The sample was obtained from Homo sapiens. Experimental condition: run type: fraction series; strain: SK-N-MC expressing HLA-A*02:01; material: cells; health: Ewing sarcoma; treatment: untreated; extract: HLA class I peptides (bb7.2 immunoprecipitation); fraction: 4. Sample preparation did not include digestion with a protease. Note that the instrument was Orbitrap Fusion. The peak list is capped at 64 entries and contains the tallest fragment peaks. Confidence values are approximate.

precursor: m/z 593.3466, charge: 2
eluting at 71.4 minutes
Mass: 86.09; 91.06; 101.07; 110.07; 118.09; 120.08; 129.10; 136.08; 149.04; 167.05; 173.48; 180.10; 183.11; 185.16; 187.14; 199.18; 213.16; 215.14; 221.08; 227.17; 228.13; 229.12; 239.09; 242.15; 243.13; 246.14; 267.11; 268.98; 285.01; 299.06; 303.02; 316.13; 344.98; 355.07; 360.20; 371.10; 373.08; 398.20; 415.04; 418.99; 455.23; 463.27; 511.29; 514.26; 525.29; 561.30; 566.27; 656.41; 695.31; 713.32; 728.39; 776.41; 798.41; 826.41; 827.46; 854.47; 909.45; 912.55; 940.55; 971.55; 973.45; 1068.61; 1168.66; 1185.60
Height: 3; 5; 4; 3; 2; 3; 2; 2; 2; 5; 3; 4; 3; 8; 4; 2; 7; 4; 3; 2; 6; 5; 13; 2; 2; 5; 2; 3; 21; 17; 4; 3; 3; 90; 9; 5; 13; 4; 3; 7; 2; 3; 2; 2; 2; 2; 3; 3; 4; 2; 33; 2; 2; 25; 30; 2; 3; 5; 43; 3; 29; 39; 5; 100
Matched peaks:
y1	118.09
y2	246.14
y8	971.55
b2	215.14
b6	728.39
b7	827.46
b8	940.55
b9	1068.61
y2-H2O	228.13
y2-NH3	229.12
a2	187.14
a8	912.55
int. IRED	514.26
imm(Q)	101.07
Shortlist:
1) TLIREDVLQV 0.99
Chemical formula: C52H92N14O17
Precursor mass error: +1.8 ppm
Share of listed intensity explained: 29%
Backbone bonds with an ion: 5 of 9
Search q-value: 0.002
Organism: Homo sapiens
Measured neutral mass: 1184.679 Da
Order taken from the database: T1-L2, I3-D6